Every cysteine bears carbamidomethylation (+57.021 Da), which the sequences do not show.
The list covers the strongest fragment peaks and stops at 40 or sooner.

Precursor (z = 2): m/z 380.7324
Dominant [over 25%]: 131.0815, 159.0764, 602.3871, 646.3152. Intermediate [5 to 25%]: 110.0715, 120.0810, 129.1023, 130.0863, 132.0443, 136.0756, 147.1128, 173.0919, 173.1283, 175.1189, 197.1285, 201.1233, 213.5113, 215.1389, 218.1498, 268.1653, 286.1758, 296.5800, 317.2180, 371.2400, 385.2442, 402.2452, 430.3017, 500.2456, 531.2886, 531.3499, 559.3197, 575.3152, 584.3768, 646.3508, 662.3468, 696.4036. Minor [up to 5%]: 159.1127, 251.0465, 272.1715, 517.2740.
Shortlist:
#1 SAATIVAK (0.99)
Chemical formula: C33H61N9O11 | Matched intensity: 64% | Cleavages seen: 6 of 7 | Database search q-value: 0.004 | Precursor neutral mass: 759.450 Da | Residues the ladder does not order: S1-A2
Interpreted peaks:
a2 131.08
y6 602.39
b2 159.08
y2 218.15
y5 531.35
internal-ATI-H2O 268.17
y1 147.11
internal-TI 215.14
y1-H2O 129.10
y3 317.22
internal-ATIV 385.24
internal-ATI 286.18
y4 430.30
y1-NH3 130.09
y2-NH3 201.12
internal-TI-H2O 197.13
y6-H2O 584.38
internal-AT 173.09

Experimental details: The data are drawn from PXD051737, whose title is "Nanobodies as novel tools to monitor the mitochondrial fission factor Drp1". The sample material stems from Homo sapiens. Sample conditions: strain: U2OS; material: cell lysate pull-down (bound fraction); extract: nanotrap immunoprecipitation. Peptides were produced with trypsin as the protease. Spectra were acquired on Q Exactive HF. These are deconvoluted peaks, so an ion of higher charge, the precursor included, can appear at its 1+ m/z.